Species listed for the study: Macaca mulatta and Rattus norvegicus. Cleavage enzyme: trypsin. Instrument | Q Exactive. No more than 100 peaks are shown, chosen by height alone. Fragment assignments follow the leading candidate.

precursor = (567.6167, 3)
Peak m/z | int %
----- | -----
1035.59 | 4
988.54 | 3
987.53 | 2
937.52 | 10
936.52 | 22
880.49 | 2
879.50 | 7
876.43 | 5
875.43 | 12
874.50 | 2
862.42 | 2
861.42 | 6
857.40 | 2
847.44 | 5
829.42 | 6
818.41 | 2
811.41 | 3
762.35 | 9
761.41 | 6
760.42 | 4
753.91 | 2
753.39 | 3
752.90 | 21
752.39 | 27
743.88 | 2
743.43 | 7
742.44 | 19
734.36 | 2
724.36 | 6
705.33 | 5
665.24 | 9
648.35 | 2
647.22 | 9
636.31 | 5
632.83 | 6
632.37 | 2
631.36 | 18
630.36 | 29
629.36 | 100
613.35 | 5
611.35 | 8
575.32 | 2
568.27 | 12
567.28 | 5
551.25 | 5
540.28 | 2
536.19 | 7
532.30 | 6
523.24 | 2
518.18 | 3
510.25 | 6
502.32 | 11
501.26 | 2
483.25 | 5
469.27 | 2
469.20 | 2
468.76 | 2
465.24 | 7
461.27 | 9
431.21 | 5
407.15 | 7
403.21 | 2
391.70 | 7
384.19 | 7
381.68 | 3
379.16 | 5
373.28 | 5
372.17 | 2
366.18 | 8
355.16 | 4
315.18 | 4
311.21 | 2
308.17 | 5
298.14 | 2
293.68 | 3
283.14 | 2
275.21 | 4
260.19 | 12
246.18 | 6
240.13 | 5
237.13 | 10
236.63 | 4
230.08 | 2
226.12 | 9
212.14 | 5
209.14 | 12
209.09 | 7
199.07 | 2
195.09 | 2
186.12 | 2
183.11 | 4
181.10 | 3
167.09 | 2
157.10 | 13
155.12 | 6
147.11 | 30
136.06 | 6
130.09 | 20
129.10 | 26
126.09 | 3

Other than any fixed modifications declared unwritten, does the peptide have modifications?
Yes. To report: phosphorylation on S3.

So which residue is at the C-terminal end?
Lysine [K].

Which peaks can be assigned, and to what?
629.36 y7, 147.11 y1, 630.36 y7 iso1, 752.39 y16-H3PO4(2+), 129.10 a2, 936.52 y10, 752.90 y16-H3PO4(2+) iso1, 130.09 y1-NH3, 742.44 y8, 631.36 y7 iso2, 157.10 b2, 937.52 y10 iso1, 226.12 b3-H3PO4, 461.27 y5, 611.35 y7-H2O, 384.19 internal-PAGGT, 879.50 y9, 632.83 y13(2+), 861.42 b9-H3PO4, 532.30 y6, 246.18 y2, 308.17 internal-GHL, 483.25 internal-PAGGTV, 431.21 b9-H3PO4(2+), 315.18 y7(2+), 1035.59 y11, 753.39 y16-H3PO4(2+) iso2, 575.32 y12(2+), 195.09 internal-GH, 167.09 internal-GH-CO, 862.42 b9-H3PO4 iso1, 632.37 y7 iso3, 469.27 y10(2+) iso1, 230.08 internal-DN, 468.76 y10(2+), 283.14 internal-PAGG

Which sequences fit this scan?
VGS(ph)LDNVGHLPAGGTVK (very high)

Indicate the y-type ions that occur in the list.
y1, y2, y5, y6, y7, y8, y9, y10, y11, y12 and y13.

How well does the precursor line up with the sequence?
Computed m/z 567.6171, giving -0.7 ppm error.

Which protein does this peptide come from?
Microtubule-associated protein 4 (Map4, Q5M7W5, Rattus norvegicus), residues 976 to 992.

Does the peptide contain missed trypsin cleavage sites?
There are none.